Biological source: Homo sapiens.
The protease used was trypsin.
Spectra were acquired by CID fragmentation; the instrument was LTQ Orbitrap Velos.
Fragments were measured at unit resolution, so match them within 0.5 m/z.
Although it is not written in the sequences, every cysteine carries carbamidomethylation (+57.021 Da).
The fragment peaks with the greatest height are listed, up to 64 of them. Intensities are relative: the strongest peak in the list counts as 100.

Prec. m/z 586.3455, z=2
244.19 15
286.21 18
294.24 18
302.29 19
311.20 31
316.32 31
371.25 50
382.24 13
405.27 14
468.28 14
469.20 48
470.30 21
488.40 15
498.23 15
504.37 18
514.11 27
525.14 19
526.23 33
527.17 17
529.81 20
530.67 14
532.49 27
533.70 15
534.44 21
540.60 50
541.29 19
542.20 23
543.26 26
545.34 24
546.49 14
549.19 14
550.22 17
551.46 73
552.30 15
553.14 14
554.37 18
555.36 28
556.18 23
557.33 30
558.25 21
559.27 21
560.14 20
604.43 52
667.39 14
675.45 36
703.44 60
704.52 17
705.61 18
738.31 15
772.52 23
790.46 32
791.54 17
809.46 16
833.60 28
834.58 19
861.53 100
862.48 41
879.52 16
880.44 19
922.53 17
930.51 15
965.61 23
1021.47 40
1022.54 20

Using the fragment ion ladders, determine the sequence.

The precursor at m/z 586.3455, charge 2+, has a neutral mass of 1170.676 Da.

For the y series, read from the C-terminus and start from water plus a proton (19.018):
y2 311.20: +292.18 = a gap consistent with E + Y
y3 382.24: +71.04 = A
y4 469.20: +86.96 = S
y6 667.39: +198.19 = a gap consistent with P + T, or V + V
y7 738.31: +70.92 = A
y8 809.46: +71.15 = A
y9 922.53: +113.07 = L/I
Difference between MH+ and the last y ion: 249.15 = a gap, not read here

We read the b series from the N-terminus, starting from a proton (1.007):
b? 604.43: +603.42 = a gap, not read here
b? 703.44: +99.01 = V
b? 790.46: +87.02 = S
b? 861.53: +71.07 = A
b? 1021.47: +159.94 = C(+57.02)
Interval from the last b ion to the full peptide (MH+ less H2O): 132.20 = a gap, not read here

Between the cleavages of b 604.43 and y 667.39, by the precursor mass: 99.13 = V

These singly charged ions give only part of the sequence: [249.15 Da]LAAVVSAC[132.20 Da]. L stands for leucine or isoleucine, which have the same mass.

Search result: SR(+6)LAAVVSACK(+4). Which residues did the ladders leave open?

Gap 249.15 -> SR(+6) (249.153)
Gap 132.20 -> K(+4) (132.120)
Whole peptide: calculated 1170.679 Da, measured 1170.676.

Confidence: 99%
Ion assignments: 311.20 = y2 | 382.24 = y3 | 405.27 = y8 2+ | 469.20 = y4 | 604.43 = b6 | 667.39 = y6 | 703.44 = b7 | 704.52 = b7 13C | 738.31 = y7 | 772.52 = b8-H2O | 790.46 = b8 | 791.54 = b8 13C | 809.46 = y8 | 861.53 = b9 | 862.48 = b9 13C | 922.53 = y9 | 1021.47 = b10 | 1022.54 = b10 13C